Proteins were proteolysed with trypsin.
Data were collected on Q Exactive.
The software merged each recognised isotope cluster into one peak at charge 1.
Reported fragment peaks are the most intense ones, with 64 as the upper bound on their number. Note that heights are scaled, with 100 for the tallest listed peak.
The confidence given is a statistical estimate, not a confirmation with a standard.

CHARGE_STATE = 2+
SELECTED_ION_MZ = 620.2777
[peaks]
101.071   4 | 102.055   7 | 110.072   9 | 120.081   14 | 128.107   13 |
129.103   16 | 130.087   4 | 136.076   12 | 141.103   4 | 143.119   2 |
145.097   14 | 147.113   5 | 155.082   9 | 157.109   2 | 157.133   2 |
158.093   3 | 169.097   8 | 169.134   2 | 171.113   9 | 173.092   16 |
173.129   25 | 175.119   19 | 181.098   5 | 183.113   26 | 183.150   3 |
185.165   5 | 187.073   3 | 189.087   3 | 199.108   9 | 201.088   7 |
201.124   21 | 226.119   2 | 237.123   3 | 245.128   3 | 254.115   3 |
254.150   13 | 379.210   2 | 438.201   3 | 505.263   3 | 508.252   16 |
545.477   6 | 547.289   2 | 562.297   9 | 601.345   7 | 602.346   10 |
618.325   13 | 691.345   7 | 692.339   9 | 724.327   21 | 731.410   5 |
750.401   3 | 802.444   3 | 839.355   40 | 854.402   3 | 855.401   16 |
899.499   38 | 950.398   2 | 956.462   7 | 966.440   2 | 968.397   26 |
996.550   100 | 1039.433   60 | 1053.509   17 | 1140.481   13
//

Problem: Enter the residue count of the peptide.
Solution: Peptide length = 11 residues.

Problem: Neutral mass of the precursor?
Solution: Using (m/z − 1.00728) × 2, the mass is 1238.541 Da.

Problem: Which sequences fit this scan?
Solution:
  VTAEDTDEGFR, probability 99%

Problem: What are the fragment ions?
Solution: 1039.433 y9+; 839.355 y7+; 183.113 b2-H2O+; 968.397 y8+; 173.129 a2+; 201.124 b2+; 724.327 y6+; 175.119 y1+; 173.092 internal TA; 508.252 y4+; 120.081 imm(F); 145.097 internal TA-CO; 1140.481 y10+; 254.150 b3-H2O+; 155.082 internal TA-H2O; 201.088 internal AE; 102.055 imm(E); 187.073 internal EG; 158.093 y1-NH3+; 379.210 y3+; 157.109 y1-H2O+

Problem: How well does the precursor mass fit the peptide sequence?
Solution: Referenced to the computed m/z of 620.2780, the error is -0.5 ppm.

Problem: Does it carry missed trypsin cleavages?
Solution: The peptide contains none.

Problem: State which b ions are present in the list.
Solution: b2.